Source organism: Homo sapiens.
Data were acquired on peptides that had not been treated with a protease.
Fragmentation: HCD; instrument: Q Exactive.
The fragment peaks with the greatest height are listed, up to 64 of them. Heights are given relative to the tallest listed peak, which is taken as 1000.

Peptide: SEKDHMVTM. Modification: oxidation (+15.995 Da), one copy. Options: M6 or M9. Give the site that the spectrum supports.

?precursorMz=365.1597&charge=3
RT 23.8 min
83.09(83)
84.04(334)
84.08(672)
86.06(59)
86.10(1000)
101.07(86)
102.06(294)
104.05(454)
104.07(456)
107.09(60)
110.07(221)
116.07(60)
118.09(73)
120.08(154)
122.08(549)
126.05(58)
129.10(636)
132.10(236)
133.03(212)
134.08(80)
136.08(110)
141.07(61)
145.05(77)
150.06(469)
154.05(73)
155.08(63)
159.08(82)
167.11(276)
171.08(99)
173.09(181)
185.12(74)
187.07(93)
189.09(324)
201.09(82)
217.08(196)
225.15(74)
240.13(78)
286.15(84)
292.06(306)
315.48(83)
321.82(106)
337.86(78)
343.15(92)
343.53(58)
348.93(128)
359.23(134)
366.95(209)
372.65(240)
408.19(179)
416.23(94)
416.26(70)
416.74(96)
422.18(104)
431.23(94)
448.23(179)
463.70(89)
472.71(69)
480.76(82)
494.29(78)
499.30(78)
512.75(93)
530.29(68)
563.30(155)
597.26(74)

The site that agrees with y1 at 150.06, b6++ at 372.65 and b7++ at 422.18 is M6 and not M9. It is on M6, making the peptide SEKDHM(+15.99)VTM.

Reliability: very strong
Peak annotations:
84.04,Imm-E-H2O
84.08,Imm-K-NH3
102.06,Imm-E
104.05,Imm-M
110.07,Imm-H
150.06,y1
173.09,b3++
189.09,a2
217.08,b2
372.65,b6++
422.18,b7++
463.70,b8-H2O++
472.71,b8++
597.26,b5